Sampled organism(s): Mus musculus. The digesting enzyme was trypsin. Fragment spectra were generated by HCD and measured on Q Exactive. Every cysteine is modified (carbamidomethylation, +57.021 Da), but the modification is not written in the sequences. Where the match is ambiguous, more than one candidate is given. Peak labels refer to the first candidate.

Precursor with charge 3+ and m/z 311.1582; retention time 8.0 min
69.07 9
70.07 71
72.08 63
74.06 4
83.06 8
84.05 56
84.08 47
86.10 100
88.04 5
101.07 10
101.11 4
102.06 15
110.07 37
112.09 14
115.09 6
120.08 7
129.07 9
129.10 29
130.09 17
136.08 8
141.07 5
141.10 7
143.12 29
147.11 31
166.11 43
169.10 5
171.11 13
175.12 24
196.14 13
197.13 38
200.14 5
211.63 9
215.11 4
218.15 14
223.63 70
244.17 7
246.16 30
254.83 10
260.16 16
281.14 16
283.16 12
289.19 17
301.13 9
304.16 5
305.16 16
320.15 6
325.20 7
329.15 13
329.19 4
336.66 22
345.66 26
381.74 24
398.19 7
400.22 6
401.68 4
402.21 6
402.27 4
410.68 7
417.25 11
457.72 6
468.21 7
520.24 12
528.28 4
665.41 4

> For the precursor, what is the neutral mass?
That works out to 930.453 Da: (m/z − 1.00728) × 3.

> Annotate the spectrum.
[(175.12, "y1"), (166.11, "y2^2+"), (223.63, "y3^2+"), (281.14, "y4^2+"), (345.66, "y5^2+"), (402.21, "y6^2+"), (215.11, "y3-NH3^2+"), (336.66, "y5-H2O^2+"), (468.21, "b4-H2O"), (101.07, "a1"), (305.16, "precursor-H2O^3+"), (84.05, "E-H2O immonium"), (86.10, "L/I immonium"), (88.04, "D immonium"), (102.06, "E immonium"), (112.09, "R-NH3 immonium")]

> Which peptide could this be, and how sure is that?
QLEDDRR [high, 99%]

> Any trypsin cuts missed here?
1 altogether: after R6.

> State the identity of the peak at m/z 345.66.
That's y5^2+ at m/z 345.66, in other words the last 5 residues (EDDRR), charge 2+.